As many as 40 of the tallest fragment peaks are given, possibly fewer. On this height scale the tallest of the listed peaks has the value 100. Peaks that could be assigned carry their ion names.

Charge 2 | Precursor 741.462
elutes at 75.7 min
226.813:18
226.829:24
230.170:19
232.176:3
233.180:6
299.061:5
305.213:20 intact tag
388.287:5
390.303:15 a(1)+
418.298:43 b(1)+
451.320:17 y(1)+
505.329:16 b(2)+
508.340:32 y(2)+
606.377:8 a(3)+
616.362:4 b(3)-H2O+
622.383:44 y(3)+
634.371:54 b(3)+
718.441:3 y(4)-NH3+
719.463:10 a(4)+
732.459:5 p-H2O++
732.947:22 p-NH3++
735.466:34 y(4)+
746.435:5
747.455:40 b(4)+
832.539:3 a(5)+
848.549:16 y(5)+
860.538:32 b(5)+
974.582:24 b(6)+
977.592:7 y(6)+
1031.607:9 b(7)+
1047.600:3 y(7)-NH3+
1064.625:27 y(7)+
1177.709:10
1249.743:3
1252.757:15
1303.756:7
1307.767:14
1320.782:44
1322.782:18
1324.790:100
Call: [+304.2071]-LSEILNGK[+304.2071] - 0.99
Modified residues: a TMTpro tag on the N-terminus and a TMTpro tag on K8
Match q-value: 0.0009
Protein: HTH cro/C1-type domain-containing protein (Bd1885, Q6MLW8)
Species: Bdellovibrio bacteriovorus

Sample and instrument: Organism: Bdellovibrio bacteriovorus HD100. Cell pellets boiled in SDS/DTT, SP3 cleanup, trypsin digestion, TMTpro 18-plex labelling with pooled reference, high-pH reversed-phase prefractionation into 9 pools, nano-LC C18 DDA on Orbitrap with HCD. The sample: strain: HD100 and K-12 MG1655; material: cell pellet; genotype: wild type; medium: Ca/HEPES buffer. enzyme=trypsin. Analysis was carried out on Orbitrap Fusion Lumos.